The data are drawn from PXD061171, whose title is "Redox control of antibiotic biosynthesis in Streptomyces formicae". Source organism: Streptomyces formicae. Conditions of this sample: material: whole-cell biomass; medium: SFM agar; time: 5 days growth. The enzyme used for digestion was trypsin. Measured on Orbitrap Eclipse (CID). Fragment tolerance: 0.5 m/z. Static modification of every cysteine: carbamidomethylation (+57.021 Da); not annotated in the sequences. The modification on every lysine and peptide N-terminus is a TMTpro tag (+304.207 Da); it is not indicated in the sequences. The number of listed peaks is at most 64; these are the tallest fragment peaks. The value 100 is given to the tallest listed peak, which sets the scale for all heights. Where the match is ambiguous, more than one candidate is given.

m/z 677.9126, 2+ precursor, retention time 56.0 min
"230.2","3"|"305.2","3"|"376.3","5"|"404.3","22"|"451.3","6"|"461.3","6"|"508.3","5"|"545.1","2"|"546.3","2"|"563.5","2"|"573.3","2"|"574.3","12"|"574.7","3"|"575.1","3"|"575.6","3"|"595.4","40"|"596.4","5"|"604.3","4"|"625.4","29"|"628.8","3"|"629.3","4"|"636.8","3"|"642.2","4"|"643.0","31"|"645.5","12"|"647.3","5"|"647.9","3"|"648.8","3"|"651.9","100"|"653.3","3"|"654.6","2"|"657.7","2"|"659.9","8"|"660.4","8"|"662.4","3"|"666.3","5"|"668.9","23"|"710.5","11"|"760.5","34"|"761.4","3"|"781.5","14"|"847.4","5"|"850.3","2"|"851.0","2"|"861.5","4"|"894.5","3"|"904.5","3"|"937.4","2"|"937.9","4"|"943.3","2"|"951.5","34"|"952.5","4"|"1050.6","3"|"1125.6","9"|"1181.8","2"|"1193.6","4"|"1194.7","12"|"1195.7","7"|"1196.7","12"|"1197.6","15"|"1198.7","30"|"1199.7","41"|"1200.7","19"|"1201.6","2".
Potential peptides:
- VGLADSGK | 99%
Chemical formula: C47[13C]14H105N11[15N]4O18
Error: -0.5 ppm
Share of listed intensity explained: 37%
Bonds covered: 7 of 7
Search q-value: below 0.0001
Protein's organism: Streptomyces formicae
Neutral mass: 1353.811 Da
Matched peaks: y1 451.3 | y2 508.3 | y3 595.4 | y4 710.5 | y5 781.5 | y6 894.5 | y7 951.5 | b1 404.3 | b2 461.3 | b3 574.3 | b4 645.5 | b5 760.5 | b6 847.4 | b7 904.5 | a1 376.3 | p-H2O^2+ 668.9 | y3 M+1 596.4 | b5 M+1 761.4 | y7 M+1 952.5